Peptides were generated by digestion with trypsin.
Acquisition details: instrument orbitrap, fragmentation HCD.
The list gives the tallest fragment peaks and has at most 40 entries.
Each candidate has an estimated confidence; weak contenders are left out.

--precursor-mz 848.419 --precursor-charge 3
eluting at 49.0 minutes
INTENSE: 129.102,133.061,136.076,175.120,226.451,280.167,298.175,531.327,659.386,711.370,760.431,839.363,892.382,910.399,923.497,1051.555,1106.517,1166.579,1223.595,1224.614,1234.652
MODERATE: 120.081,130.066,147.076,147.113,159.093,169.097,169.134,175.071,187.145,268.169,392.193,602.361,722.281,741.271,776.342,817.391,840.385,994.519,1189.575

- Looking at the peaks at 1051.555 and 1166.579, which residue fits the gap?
  The distance between the peaks is 115.024, which fits the residue mass of aspartate (D), 115.027.

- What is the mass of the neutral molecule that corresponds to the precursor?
  Neutral mass: 2542.235 Da; formula: (m/z − 1.00728) × 3.

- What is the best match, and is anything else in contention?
  TGSDTMFVAPVTIGDGAYTGAGTVVR (very strong, 99%)

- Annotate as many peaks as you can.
  y9 923.497
y7 659.386
imm(Y) 136.076
y8 760.431
b9 910.399
y13 1223.595
y5 531.327
b8 839.363
y11 1051.555
y12 1166.579
int. PVT 298.175
b11 1106.517
y1 175.120
int. PVT-H2O 280.167
b9-H2O 892.382
imm(F) 120.081
y6 602.361
b7-H2O 722.281
int. AP 169.097

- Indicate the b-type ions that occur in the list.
  b8, b9 and b11.

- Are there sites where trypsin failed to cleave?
  No site was missed.

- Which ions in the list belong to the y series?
  y1, y5, y6, y7, y8, y9, y11, y12 and y13.

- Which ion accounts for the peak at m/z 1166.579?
  The peak at m/z 1166.579 is the ion y12, which here means the last 12 residues (DGAYTGAGTVVR), charge 1+.